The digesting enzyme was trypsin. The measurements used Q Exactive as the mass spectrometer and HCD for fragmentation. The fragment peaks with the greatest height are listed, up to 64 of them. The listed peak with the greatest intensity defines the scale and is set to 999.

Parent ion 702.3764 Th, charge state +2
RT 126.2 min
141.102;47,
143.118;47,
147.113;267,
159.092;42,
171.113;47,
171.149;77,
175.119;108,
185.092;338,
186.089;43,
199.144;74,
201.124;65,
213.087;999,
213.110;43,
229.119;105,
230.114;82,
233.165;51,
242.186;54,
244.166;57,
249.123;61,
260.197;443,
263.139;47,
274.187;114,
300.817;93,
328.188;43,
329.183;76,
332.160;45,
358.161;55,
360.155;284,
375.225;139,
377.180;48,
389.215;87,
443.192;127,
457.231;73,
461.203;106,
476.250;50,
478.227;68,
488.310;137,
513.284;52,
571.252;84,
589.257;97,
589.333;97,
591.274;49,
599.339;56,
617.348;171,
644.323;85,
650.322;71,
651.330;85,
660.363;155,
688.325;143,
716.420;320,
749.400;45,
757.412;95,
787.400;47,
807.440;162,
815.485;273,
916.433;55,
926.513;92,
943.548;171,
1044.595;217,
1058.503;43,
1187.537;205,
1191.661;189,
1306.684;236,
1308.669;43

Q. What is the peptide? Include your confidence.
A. PDFTQVVELDLK (0.99)

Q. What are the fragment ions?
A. 147.113 [y1], 171.149 [internal VV-CO], 185.092 [a2], 199.144 [internal VV], 201.124 [internal VE-CO], 213.087 [b2], 229.119 [internal VE], 230.114 [internal TQ], 242.186 [y2-H2O], 249.123 [internal FT], 260.197 [y2], 328.188 [internal VVE], 329.183 [internal TQV], 332.160 [a3], 358.161 [internal ELD], 360.155 [b3], 375.225 [y3], 377.180 [internal FTQ], 443.192 [b4-H2O], 457.231 [internal VELD], 461.203 [b4], 476.250 [internal FTQV], 488.310 [y4], 571.252 [b5-H2O], 589.257 [b5], 599.339 [y5-H2O], 617.348 [y5], 688.325 [b6], 716.420 [y6], 787.400 [b7], 815.485 [y7], 916.433 [b8], 926.513 [y8-NH3], 943.548 [y8], 1044.595 [y9], 1191.661 [y10], 1306.684 [y11]

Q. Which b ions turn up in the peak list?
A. b2, b3, b4, b5, b6, b7 and b8.